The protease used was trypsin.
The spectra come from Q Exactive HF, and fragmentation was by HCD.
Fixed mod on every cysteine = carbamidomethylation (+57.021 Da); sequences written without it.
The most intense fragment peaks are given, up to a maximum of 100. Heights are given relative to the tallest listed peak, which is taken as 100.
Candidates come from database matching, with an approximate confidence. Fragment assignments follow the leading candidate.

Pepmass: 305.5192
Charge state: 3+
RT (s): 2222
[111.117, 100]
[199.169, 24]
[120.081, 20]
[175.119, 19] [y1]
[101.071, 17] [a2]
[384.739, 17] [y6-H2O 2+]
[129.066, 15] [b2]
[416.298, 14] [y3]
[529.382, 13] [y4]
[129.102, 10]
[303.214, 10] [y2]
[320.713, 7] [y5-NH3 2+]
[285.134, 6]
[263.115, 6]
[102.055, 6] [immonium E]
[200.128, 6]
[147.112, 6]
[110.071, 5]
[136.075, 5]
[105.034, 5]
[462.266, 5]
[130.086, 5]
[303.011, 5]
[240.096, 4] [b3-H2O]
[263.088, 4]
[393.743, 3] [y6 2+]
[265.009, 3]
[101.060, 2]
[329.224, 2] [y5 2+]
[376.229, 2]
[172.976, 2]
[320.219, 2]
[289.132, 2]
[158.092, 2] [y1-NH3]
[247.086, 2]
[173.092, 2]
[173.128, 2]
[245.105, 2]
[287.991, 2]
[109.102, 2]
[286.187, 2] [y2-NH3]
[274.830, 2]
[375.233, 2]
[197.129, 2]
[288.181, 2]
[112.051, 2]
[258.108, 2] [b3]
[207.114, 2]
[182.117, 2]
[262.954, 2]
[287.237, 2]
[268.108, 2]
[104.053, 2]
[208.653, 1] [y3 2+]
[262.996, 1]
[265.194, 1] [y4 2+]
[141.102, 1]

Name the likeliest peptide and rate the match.
1. GAEQILKR | almost certain

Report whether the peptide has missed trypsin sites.
1 left uncut: after K7.

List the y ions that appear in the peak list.
y1, y2, y3, y4, y5 and y6.

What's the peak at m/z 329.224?
The ion y5 2+ accounts for m/z 329.224: the last 5 residues (QILKR), charge 2+.

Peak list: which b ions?
b2 and b3.